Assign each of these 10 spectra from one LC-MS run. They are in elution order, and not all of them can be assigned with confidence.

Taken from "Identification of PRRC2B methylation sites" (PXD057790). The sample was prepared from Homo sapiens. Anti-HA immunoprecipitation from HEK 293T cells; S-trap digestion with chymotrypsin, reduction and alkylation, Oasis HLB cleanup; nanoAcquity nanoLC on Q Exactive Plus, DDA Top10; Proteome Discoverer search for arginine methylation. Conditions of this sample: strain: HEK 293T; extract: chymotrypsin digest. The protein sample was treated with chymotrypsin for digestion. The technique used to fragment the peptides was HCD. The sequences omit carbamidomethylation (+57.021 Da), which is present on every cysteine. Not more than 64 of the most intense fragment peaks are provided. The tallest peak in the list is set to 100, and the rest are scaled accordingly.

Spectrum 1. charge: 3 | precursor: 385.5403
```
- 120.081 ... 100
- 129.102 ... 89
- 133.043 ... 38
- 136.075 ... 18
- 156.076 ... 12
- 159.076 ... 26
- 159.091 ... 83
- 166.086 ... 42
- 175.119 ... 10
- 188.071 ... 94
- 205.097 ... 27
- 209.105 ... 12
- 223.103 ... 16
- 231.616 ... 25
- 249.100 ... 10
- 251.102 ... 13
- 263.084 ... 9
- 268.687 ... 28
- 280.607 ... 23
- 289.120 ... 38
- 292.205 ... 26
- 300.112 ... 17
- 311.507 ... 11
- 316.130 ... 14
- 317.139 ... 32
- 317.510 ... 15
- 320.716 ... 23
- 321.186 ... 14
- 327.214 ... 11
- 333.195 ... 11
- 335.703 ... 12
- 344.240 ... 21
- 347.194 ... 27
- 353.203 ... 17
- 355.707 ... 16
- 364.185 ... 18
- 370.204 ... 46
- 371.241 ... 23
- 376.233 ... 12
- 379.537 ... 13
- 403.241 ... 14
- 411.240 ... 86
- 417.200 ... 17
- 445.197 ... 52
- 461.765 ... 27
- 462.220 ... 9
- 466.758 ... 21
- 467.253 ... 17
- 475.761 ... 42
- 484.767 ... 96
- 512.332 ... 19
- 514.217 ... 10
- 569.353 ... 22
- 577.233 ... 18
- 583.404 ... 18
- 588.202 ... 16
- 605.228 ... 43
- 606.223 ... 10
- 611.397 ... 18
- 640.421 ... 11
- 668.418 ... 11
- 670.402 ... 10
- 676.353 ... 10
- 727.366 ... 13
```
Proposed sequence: RRGPPEKEW
Conf.: 0.90
PTMs: none | Bonds covered: 3 of 8 | Protein's organism: Homo sapiens
Interpreted peaks: 411.240 b7^2 | 159.091 imm(W) | 475.761 b8^2 | 205.097 y1 | 347.194 b6^2 | 466.758 b8-18^2 | 467.253 b8-17^2 | 353.203 b3-17 | 316.130 y2-18 | 379.537 parent-18^3 | 676.353 b6-17

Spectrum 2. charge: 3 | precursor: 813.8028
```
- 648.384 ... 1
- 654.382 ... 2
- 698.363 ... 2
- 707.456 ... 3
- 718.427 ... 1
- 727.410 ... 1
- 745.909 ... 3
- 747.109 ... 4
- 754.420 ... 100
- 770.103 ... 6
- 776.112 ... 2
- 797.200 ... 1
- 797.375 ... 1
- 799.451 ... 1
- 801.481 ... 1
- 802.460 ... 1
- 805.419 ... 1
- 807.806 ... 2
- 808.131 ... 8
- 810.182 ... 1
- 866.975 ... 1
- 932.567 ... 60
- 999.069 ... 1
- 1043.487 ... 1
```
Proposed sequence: AEAVGASRVVRKAPDPQPPPRKL
Conf.: 0.60
Interpreted peaks: 754.420 b15^2 | 932.567 y8 | 808.131 parent-17^3 | 747.109 y21^3 | 745.909 b15-17^2 | 707.456 y6 | 807.806 parent-18^3 | 866.975 b17^2 | 648.384 b13^2

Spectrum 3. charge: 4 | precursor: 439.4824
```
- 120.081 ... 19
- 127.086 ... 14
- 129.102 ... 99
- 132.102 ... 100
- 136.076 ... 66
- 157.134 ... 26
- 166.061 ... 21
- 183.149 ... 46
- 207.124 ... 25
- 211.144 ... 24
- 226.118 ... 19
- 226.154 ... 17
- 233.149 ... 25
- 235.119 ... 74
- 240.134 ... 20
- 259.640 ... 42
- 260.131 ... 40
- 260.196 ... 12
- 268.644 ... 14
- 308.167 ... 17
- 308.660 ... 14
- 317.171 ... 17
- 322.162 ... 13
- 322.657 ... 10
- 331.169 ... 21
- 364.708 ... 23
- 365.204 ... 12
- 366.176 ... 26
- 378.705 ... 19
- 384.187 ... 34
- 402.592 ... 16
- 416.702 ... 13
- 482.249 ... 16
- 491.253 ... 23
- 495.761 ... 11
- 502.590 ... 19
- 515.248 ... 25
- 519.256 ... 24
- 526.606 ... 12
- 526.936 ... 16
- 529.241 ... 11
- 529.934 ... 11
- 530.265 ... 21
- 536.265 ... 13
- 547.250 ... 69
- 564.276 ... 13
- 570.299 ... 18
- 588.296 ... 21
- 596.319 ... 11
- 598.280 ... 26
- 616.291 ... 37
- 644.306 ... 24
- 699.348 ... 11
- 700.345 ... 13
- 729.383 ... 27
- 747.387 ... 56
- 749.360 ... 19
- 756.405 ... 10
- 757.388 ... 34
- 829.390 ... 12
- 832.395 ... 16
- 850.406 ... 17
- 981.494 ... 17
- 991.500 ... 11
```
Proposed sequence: QSKGYPLPHPKSSDTL
Conf.: 0.90
PTMs: none | Bonds covered: 6 of 15 | Protein's organism: Homo sapiens
Interpreted peaks: 132.102 y1 | 547.250 b5-17 | 136.076 imm(Y) | 747.387 y7 | 616.291 int PKSSDT | 384.187 b4-17 | 757.388 b7-17 | 729.383 y7-18 | 515.248 int PKSSD | 233.149 y2 | 644.306 b6-17 | 491.253 y9^2 | 331.169 b6^2 | 378.705 b7-18^2 | 981.494 y9 | 482.249 y9-18^2 | 564.276 b5 | 322.162 b6-18^2 | 596.319 y11^2 | 495.761 b9-18^2 | 991.500 b9-17 | 756.405 b7-18 | 322.657 b6-17^2

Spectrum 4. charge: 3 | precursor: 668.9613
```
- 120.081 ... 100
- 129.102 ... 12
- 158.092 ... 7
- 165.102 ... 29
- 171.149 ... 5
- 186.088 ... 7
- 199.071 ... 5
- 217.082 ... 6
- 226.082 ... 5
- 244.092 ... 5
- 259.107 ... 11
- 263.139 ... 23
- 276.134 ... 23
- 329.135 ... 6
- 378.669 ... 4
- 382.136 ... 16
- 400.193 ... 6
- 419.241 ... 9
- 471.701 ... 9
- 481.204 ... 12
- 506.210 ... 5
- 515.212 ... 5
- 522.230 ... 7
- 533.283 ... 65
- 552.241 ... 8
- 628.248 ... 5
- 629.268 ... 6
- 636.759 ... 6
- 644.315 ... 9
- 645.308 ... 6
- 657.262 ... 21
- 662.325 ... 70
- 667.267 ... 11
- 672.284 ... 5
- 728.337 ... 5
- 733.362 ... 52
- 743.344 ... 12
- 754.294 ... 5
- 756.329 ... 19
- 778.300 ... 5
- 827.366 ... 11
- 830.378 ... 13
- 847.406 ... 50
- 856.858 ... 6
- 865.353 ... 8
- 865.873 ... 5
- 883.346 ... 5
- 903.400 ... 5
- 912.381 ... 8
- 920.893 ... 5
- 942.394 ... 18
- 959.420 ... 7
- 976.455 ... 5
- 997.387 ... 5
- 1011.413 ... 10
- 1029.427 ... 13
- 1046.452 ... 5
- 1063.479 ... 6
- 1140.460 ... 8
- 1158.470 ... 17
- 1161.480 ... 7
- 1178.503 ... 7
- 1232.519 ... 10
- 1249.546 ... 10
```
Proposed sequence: FQDEHVADSENAENRPF
Conf.: 0.99
PTMs: none | Bonds covered: 13 of 16 | Protein's organism: Homo sapiens
Interpreted peaks: 120.081 imm(F) | 662.325 y5 | 533.283 y4 | 733.362 y6 | 847.406 y7 | 276.134 b2 | 263.139 y2 | 657.262 b5 | 756.329 b6 | 942.394 b8 | 1158.470 b10 | 382.136 int DEH | 830.378 y7-17 | 1029.427 b9 | 481.204 int DEHV | 743.344 y13^2 | 827.366 b7 | 259.107 b2-17 | 1011.413 b9-18 | 1249.546 y11 | 1232.519 y11-17 | 471.701 b8^2 | 419.241 y3 | 644.315 y5-18 | 1140.460 b10-18 | 186.088 int NA | 1178.503 y10 | 158.092 int NA-28 | 959.420 y8-17 | 1161.480 y10-17 | 636.759 b11^2 | 217.082 int SE | 1063.479 y9 | 856.858 y15-17^2 | 400.193 int ENR | 629.268 a5 | 329.135 b5^2 | 728.337 a6 | 1046.452 y9-17 | 672.284 b12^2 | 976.455 y8 | 199.071 int SE-18 | 920.893 y16-17^2 | 244.092 int QD | 506.210 b9-18^2 | 515.212 b9^2 | 628.248 b11-17^2 | 378.669 b6^2

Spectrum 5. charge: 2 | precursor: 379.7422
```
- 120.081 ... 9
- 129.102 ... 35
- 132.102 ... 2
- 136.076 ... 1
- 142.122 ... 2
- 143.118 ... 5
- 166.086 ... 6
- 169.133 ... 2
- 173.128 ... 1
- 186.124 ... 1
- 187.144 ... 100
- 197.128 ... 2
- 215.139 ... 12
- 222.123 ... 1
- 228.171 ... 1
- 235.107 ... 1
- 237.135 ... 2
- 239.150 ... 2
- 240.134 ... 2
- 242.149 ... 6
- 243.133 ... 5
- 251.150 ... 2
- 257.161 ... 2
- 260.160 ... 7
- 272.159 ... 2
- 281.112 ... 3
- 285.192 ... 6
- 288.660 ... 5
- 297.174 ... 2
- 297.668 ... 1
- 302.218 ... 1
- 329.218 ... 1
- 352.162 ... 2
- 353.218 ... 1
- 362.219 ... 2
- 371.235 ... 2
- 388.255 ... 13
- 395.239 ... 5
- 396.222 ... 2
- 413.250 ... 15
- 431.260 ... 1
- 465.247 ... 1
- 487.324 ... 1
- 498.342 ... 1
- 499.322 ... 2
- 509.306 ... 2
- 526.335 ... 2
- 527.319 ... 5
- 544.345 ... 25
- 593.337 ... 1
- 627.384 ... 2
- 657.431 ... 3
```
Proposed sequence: TLGVKQL
Conf.: 0.99
PTMs: none | Bonds covered: 6 of 6
Interpreted peaks: 187.144 a2 | 544.345 y5 | 413.250 int GVKQ | 388.255 y3 | 215.139 b2 | 260.160 y2 | 242.149 y2-18 | 285.192 int GVK | 527.319 y5-17 | 243.133 y2-17 | 657.431 y6 | 132.102 y1 | 272.159 b3 | 627.384 b6 | 257.161 int KQ | 197.128 b2-18 | 499.322 b5 | 353.218 b4-18 | 228.171 int VK | 487.324 y4 | 329.218 y6^2

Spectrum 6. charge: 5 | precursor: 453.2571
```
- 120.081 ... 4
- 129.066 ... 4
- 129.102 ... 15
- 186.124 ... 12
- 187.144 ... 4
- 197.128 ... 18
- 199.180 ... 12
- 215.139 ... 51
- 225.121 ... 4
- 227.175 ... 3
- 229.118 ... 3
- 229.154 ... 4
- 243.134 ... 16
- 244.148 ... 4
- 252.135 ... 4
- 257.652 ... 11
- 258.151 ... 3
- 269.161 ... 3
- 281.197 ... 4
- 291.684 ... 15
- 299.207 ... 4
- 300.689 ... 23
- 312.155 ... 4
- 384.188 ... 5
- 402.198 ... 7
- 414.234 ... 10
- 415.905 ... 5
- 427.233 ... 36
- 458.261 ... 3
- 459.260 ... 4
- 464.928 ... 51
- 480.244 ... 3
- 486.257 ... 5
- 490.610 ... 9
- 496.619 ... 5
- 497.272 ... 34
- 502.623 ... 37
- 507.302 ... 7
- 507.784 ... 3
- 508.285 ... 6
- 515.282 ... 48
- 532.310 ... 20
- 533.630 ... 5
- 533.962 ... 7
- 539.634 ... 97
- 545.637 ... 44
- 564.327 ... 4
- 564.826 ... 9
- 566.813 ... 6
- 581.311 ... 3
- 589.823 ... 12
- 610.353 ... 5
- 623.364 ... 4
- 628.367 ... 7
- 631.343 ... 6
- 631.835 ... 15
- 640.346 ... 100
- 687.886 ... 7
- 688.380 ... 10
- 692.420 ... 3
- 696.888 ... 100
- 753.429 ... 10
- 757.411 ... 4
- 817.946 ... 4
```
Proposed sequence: GKIDTIEIITDRQSGKKRGF
Conf.: 0.99
PTMs: none | Bonds covered: 12 of 19 | Protein's organism: Homo sapiens
Interpreted peaks: 640.346 y11^2 | 696.888 y12^2 | 215.139 int TI | 464.928 y12^3 | 515.282 b5 | 545.637 y14^3 | 502.623 y13^3 | 427.233 y11^3 | 497.272 b5-18 | 532.310 y9^2 | 197.128 int TI-18 | 243.134 int IE | 631.835 y11-17^2 | 199.180 int II-28 | 186.124 b2 | 589.823 y10^2 | 688.380 y12-17^2 | 414.234 b4 | 753.429 y13^2 | 507.302 y4 | 628.367 b6 | 687.886 y12-18^2 | 631.343 y11-18^2 | 610.353 b6-18 | 120.081 imm(F) | 187.144 int TI-28 | 281.197 b3-18 | 225.121 int IE-18 | 817.946 y14^2 | 299.207 b3 | 757.411 b7 | 229.118 int ID | 581.311 y10-17^2 | 458.261 int KIDT | 227.175 int II | 692.420 y6

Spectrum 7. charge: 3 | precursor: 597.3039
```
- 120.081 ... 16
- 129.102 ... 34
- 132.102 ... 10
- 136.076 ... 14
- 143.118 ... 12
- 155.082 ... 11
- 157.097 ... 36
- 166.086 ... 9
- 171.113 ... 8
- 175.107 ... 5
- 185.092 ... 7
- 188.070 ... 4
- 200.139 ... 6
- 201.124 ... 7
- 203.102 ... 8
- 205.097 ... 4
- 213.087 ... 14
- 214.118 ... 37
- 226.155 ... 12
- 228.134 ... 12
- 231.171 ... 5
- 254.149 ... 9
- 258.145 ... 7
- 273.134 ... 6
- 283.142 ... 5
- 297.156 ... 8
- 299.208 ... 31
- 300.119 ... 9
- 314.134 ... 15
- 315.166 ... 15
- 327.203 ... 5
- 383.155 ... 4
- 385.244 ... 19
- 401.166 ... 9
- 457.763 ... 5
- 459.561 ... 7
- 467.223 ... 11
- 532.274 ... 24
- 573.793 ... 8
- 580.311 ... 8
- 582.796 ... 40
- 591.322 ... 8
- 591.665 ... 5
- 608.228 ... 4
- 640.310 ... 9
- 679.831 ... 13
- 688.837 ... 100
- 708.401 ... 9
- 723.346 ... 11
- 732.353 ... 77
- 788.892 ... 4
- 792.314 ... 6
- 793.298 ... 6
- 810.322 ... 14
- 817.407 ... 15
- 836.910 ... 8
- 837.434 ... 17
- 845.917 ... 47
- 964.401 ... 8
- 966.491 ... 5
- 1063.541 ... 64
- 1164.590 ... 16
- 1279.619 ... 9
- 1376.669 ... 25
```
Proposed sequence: VGGLSPDTPEEKIREY
Conf.: 0.99
PTMs: none | Bonds covered: 12 of 15 | Protein's organism: Homo sapiens
Interpreted peaks: 688.837 y11^2 | 732.353 y12^2 | 1063.541 y8 | 845.917 y15^2 | 582.796 y9^2 | 214.118 b3 | 157.097 b2 | 129.102 a2 | 299.208 a4 | 1376.669 y11 | 532.274 y8^2 | 1164.590 y9 | 315.166 int GGLS | 314.134 int PDT | 817.407 y14^2 | 136.076 imm(Y) | 213.087 int PD | 679.831 y11-18^2 | 228.134 int GGL | 143.118 int GL-28 | 723.346 y12-18^2 | 467.223 y3 | 401.166 int SPDT | 708.401 y5 | 300.119 int SPD | 1279.619 y10 | 640.310 y10^2 | 573.793 y9-18^2 | 836.910 y15-18^2 | 580.311 y4 | 171.113 int GL | 201.124 int LS | 185.092 int SP | 258.145 int EK | 966.491 y7 | 327.203 b4 | 788.892 y13^2

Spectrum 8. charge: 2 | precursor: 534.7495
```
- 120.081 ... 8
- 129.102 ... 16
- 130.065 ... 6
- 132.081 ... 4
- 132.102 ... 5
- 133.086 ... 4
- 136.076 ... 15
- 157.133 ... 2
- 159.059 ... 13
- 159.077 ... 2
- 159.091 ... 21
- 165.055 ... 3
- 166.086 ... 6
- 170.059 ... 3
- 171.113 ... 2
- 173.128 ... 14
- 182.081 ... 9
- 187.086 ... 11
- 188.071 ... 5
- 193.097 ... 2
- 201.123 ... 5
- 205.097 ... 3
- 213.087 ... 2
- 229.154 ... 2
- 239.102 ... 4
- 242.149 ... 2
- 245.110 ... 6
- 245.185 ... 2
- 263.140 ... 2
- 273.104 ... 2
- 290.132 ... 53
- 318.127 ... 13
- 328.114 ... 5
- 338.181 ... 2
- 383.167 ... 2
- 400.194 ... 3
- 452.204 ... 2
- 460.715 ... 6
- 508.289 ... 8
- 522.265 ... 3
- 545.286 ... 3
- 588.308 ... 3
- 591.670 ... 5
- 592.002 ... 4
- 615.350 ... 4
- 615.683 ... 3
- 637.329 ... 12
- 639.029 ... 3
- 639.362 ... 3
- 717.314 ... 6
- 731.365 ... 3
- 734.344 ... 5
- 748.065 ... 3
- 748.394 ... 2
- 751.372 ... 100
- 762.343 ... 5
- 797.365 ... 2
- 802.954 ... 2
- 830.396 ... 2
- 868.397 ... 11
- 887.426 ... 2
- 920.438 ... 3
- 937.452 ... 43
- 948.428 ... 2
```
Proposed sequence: MWNERLGY
Conf.: 0.99
PTMs: none | Bonds covered: 7 of 7
Interpreted peaks: 751.372 y6 | 290.132 a2 | 937.452 y7 | 159.091 imm(W) | 136.076 imm(Y) | 318.127 b2 | 637.329 y5 | 182.081 y1 | 508.289 y4 | 717.314 b5 | 460.715 y7-17^2 | 734.344 y6-17 | 239.102 y2 | 400.194 int NER | 171.113 int LG | 830.396 b6 | 887.426 b7

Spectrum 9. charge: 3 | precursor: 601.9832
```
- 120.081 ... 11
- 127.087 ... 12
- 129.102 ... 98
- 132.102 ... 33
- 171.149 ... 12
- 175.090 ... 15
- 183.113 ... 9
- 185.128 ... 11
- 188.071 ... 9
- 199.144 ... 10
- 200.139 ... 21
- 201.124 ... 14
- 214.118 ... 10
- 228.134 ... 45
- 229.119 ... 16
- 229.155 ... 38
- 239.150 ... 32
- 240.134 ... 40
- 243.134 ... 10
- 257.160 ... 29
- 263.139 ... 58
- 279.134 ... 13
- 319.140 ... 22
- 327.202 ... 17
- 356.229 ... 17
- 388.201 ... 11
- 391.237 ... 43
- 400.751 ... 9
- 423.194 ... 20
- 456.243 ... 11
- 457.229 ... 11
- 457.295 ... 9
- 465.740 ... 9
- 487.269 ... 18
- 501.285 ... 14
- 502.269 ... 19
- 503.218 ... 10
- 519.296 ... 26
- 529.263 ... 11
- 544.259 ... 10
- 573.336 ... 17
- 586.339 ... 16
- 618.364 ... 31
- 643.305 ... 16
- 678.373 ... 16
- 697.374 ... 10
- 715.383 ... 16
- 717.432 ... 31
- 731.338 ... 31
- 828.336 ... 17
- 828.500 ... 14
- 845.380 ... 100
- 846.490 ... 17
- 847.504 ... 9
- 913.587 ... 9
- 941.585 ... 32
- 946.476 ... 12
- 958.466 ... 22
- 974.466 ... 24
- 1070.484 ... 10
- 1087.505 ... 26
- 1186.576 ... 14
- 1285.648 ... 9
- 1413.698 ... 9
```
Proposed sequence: AMKGDVENIEVVQKML
Conf.: 0.98
PTMs: none | Bonds covered: 10 of 15 | Protein's organism: Homo sapiens
Interpreted peaks: 845.380 b8 | 263.139 y2 | 228.134 int NI | 391.237 y3 | 132.102 y1 | 731.338 b7 | 717.432 y6 | 618.364 y5 | 257.160 int QK | 519.296 y4 | 1087.505 b10 | 958.466 b9 | 200.139 int NI-28 | 423.194 b8^2 | 502.269 y4-17 | 487.269 int VQKM | 327.202 int VVQ | 356.229 int VQK | 229.119 int VE | 175.090 a2 | 501.285 y4-18 | 1186.576 b11 | 201.124 int VE-28 | 171.149 int VV-28 | 388.201 b4 | 456.243 int VENI | 544.259 b10^2 | 1070.484 b10-17 | 243.134 int IE | 199.144 int VV | 1285.648 b12 | 1413.698 b13

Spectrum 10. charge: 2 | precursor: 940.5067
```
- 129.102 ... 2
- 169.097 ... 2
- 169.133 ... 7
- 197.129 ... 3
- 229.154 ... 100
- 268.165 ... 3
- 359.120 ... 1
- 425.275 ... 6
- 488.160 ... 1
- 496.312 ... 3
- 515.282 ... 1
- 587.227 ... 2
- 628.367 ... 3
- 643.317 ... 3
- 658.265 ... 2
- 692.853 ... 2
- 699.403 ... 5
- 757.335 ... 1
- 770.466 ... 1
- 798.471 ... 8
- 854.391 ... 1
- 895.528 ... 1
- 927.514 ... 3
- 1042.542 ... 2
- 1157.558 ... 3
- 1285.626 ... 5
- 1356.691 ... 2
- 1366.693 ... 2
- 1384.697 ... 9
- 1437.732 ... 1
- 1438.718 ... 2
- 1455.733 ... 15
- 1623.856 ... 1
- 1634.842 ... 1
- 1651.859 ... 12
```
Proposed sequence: KLSDALAVEDDQVAPVPL
Conf.: 0.99
PTMs: none | Bonds covered: 11 of 17 | Protein's organism: Homo sapiens
Interpreted peaks: 229.154 y2 | 1455.733 b14 | 1651.859 b16 | 1384.697 b13 | 798.471 b8 | 169.133 int PV-28 | 425.275 y4 | 1285.626 b12 | 699.403 b7 | 496.312 y5 | 628.367 b6 | 197.129 int PV | 643.317 b12^2 | 927.514 b9 | 268.165 int VAP | 1157.558 b11 | 169.097 int AP | 1438.718 b14-17 | 692.853 b13^2 | 1042.542 b10 | 1366.693 b13-18 | 1437.732 b14-18 | 488.160 int EDDQ | 515.282 b5 | 1623.856 a16 | 359.120 int DDQ